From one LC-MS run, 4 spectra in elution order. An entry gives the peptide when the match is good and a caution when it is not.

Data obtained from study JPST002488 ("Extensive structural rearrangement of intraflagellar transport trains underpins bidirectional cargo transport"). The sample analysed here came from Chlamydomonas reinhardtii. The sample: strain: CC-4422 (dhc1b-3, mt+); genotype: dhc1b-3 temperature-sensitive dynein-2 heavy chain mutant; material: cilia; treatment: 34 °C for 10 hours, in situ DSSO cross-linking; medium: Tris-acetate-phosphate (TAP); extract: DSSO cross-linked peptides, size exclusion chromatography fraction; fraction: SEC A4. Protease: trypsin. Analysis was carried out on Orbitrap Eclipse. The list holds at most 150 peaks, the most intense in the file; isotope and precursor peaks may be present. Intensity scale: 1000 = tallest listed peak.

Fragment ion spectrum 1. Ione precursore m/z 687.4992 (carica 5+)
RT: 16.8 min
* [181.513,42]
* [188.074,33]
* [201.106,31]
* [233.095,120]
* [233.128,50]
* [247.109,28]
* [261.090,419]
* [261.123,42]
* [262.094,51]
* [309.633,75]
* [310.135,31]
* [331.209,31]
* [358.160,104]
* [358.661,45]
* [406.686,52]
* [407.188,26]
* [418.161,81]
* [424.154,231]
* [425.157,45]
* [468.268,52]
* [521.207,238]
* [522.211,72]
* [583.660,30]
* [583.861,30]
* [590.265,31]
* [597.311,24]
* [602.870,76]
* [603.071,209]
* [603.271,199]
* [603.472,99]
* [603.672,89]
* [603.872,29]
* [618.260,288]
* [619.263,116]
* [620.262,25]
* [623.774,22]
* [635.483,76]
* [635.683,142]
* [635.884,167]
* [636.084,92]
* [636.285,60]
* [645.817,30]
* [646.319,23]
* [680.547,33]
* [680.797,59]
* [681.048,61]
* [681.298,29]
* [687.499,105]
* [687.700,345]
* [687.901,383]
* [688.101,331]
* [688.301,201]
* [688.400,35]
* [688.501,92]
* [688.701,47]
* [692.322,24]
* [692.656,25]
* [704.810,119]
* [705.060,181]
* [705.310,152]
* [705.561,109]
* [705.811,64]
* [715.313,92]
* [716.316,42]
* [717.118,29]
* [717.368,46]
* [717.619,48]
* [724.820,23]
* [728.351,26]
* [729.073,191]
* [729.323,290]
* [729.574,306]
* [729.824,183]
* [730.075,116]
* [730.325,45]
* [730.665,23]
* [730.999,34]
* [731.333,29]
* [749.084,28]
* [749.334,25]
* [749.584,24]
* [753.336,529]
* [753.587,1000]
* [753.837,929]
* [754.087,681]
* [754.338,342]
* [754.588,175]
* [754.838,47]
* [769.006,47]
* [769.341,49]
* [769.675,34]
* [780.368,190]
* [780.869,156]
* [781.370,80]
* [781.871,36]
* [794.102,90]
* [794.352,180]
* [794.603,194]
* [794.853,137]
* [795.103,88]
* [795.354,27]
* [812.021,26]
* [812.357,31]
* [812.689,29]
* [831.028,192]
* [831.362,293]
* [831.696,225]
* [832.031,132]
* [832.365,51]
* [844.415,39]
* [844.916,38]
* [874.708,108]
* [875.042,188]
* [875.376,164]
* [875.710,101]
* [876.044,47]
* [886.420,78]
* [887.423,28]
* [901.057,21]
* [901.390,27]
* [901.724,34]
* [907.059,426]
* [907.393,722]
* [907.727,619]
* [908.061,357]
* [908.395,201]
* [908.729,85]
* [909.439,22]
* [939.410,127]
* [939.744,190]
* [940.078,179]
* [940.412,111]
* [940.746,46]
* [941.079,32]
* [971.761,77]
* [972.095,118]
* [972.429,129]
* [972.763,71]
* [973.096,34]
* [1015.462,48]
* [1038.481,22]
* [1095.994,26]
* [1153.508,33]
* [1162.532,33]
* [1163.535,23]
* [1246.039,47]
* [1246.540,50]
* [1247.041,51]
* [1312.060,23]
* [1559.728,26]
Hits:
#1 MEYPPPPMGEDDEEEKPGDKFEGTMEHGVR (confidence 99%)
Identified fragments: 233.095 -> a2, 261.090 -> b2, 262.094 -> b2 13C, 331.209 -> y3, 406.686 -> y7-17^2, 407.188 -> y7-17^2 13C, 424.154 -> b3, 425.157 -> b3 13C, 468.268 -> y4, 521.207 -> b4, 522.211 -> b4 13C, 590.265 -> a5, 597.311 -> y5, 602.870 -> y27^5, 603.071 -> y27^5 13C, 603.271 -> y27^5 13C2, 603.472 -> y27^5 13C3, 618.260 -> b5, 619.263 -> b5 13C, 620.262 -> b5 13C2, 635.483 -> y28^5, 635.683 -> y28^5 13C, 635.884 -> y28^5 13C2, 636.084 -> y28^5 13C3, 645.817 -> y11^2, 646.319 -> y11^2 13C, 687.499 -> parent^5, 687.700 -> parent^5 13C, 687.901 -> parent^5 13C2, 688.101 -> parent^5 13C3, 692.322 -> y18^3, 692.656 -> y18^3 13C, 715.313 -> b6, 716.316 -> b6 13C, 728.351 -> y6, 769.006 -> y20^3, 769.341 -> y20^3 13C, 769.675 -> y20^3 13C2, 780.368 -> y14^2, 780.869 -> y14^2 13C, 781.370 -> y14^2 13C2, 781.871 -> y14^2 13C3, 794.352 -> b7-18, 812.021 -> y21^3, 812.357 -> y21^3 13C, 812.689 -> y21^3 13C2, 831.028 -> y22^3, 831.362 -> y22^3 13C, 831.696 -> y22^3 13C2, 832.031 -> y22^3 13C3, 844.415 -> y15^2, 844.916 -> y15^2 13C, 874.708 -> y23^3, 875.042 -> y23^3 13C, 875.376 -> y23^3 13C2, 875.710 -> y23^3 13C3, 886.420 -> y8, 887.423 -> y8 13C, 907.059 -> y24^3, 907.393 -> y24^3 13C, 907.727 -> y24^3 13C2, 908.061 -> y24^3 13C3, 939.410 -> y25^3, 939.744 -> y25^3 13C, 940.078 -> y25^3 13C2, 940.412 -> y25^3 13C3, 971.761 -> y26^3, 972.095 -> y26^3 13C, 972.429 -> y26^3 13C2, 972.763 -> y26^3 13C3, 1015.462 -> y9, 1162.532 -> y10, 1163.535 -> y10 13C, 1246.039 -> y22^2, 1246.540 -> y22^2 13C, 1247.041 -> y22^2 13C2, 1559.728 -> y14

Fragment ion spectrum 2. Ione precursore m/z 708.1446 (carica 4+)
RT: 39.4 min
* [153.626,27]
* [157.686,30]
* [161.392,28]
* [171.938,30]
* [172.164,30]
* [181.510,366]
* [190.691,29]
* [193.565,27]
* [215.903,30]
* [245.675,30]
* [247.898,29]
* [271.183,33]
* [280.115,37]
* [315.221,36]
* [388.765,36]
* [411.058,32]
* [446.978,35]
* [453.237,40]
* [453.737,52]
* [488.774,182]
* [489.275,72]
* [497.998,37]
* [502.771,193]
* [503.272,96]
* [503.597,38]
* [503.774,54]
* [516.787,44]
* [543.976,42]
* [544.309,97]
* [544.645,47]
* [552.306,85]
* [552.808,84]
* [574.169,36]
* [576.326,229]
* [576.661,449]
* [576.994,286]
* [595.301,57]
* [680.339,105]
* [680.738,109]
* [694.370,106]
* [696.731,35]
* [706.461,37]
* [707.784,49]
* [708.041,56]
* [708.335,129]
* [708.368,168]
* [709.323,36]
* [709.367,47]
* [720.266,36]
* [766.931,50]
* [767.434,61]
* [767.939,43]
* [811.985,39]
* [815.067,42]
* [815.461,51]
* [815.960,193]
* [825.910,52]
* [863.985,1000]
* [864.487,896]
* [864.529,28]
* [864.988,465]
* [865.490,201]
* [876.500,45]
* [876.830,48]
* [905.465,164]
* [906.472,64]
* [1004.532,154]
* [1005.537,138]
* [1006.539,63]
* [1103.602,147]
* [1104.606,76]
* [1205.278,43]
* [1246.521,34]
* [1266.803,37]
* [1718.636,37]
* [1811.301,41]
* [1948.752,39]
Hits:
#1 MALAAHVPNVVPPPYRPLVVAGAFGTGK (confidence 90%)
Identified fragments: 453.237 -> b9^2, 502.771 -> b10^2, 503.272 -> b10^2 13C, 503.774 -> b10^2 13C2, 543.976 -> y16^3, 552.306 -> b11^2, 552.808 -> b11^2 13C, 576.326 -> y17^3, 576.661 -> y17^3 13C, 576.994 -> y17^3 13C2, 595.301 -> b6, 694.370 -> b7, 766.931 -> y15^2, 767.434 -> y15^2 13C, 767.939 -> y15^2 13C2, 815.461 -> y16^2, 863.985 -> y17^2, 864.487 -> y17^2 13C, 864.988 -> y17^2 13C2, 865.490 -> y17^2 13C3, 876.500 -> y26^3, 876.830 -> y26^3 13C, 905.465 -> b9, 906.472 -> b9 13C, 1004.532 -> b10, 1005.537 -> b10 13C, 1006.539 -> b10 13C2, 1103.602 -> b11, 1104.606 -> b11 13C

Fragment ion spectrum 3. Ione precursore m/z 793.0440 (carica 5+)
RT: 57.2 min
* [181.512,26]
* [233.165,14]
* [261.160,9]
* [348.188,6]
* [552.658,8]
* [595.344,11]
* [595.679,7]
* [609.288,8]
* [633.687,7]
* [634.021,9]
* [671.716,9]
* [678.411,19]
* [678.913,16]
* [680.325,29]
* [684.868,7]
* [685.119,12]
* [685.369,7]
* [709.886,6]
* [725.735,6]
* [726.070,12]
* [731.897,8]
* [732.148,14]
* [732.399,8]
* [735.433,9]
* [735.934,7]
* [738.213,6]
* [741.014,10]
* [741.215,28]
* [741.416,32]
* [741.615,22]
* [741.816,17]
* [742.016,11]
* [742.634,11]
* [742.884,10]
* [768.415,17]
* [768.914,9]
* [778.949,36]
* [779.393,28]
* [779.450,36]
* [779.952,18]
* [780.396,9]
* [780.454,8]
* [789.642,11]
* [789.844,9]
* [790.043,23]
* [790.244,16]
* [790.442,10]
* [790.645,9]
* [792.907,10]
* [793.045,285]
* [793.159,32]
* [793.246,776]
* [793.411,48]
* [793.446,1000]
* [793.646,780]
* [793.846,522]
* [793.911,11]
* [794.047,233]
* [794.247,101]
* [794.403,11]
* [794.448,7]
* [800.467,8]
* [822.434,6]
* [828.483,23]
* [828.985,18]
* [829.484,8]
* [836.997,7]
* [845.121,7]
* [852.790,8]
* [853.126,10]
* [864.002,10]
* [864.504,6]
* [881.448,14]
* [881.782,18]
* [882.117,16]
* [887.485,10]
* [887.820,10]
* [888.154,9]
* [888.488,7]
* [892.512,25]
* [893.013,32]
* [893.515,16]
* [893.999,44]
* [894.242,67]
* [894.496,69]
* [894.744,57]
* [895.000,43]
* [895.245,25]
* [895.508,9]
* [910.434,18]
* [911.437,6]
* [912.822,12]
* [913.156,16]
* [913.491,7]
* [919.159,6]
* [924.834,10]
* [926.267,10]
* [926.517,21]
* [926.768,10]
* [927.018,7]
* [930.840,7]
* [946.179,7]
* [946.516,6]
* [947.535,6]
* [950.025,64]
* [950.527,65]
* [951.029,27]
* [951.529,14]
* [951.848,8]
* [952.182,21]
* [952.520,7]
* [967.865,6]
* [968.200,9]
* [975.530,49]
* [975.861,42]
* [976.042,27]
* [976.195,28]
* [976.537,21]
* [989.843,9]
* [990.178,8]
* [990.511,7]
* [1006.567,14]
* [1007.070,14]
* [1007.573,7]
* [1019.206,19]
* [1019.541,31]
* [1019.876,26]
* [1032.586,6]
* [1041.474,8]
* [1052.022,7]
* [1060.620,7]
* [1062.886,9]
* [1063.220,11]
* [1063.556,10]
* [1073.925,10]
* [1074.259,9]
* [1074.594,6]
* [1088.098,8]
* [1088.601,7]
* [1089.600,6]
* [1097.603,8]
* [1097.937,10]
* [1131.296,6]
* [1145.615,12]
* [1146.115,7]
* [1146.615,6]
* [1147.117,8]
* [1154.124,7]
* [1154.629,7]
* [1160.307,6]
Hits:
#1 FLKPSVAGFLLQKELDYLDGAVSNPKRPFVAIVGGSK (confidence 99%)
Identified fragments: 233.165 -> a2, 261.160 -> b2, 348.188 -> y4, 552.658 -> y16^3, 595.344 -> y18^3, 595.679 -> y18^3 13C, 633.687 -> y19^3, 634.021 -> y19^3 13C, 678.411 -> y13^2, 678.913 -> y13^2 13C, 725.735 -> y21^3, 726.070 -> y21^3 13C, 735.433 -> y14^2, 735.934 -> y14^2 13C, 741.014 -> y35^5, 741.215 -> y35^5 13C, 741.416 -> y35^5 13C2, 741.615 -> y35^5 13C3, 778.949 -> y15^2, 779.450 -> y15^2 13C, 779.952 -> y15^2 13C2, 780.454 -> y15^2 13C3, 789.642 -> parent-17^5, 789.844 -> parent-17^5 13C, 790.043 -> parent-17^5 13C2, 790.244 -> parent-17^5 13C3, 793.045 -> parent^5, 793.246 -> parent^5 13C, 793.446 -> parent^5 13C2, 793.646 -> parent^5 13C3, 800.467 -> b8, 828.483 -> y16^2, 828.985 -> y16^2 13C, 829.484 -> y16^2 13C2, 864.002 -> y17^2, 864.504 -> y17^2 13C, 887.485 -> y25^3, 887.820 -> y25^3 13C, 888.154 -> y25^3 13C2, 888.488 -> y25^3 13C3, 892.512 -> y18^2, 893.013 -> y18^2 13C, 893.515 -> y18^2 13C2, 947.535 -> b9, 950.025 -> y19^2, 950.527 -> y19^2 13C, 951.029 -> y19^2 13C2, 951.529 -> y19^2 13C3, 967.865 -> y27^3, 968.200 -> y27^3 13C, 1006.567 -> y20^2, 1007.070 -> y20^2 13C, 1007.573 -> y20^2 13C2, 1060.620 -> b10, 1088.098 -> y21^2, 1088.601 -> y21^2 13C, 1145.615 -> y22^2, 1146.115 -> y22^2 13C, 1146.615 -> y22^2 13C2, 1147.117 -> y22^2 13C3

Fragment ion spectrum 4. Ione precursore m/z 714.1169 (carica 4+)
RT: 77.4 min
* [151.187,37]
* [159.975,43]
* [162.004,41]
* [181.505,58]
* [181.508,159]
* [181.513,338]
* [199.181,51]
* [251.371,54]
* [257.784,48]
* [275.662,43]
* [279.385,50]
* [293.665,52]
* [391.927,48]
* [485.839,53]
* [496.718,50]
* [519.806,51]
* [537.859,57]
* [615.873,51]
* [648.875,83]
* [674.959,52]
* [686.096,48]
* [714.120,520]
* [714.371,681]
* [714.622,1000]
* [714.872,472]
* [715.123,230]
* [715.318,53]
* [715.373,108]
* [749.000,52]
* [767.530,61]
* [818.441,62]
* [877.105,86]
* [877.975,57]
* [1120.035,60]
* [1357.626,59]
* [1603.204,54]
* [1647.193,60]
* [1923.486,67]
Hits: no confident match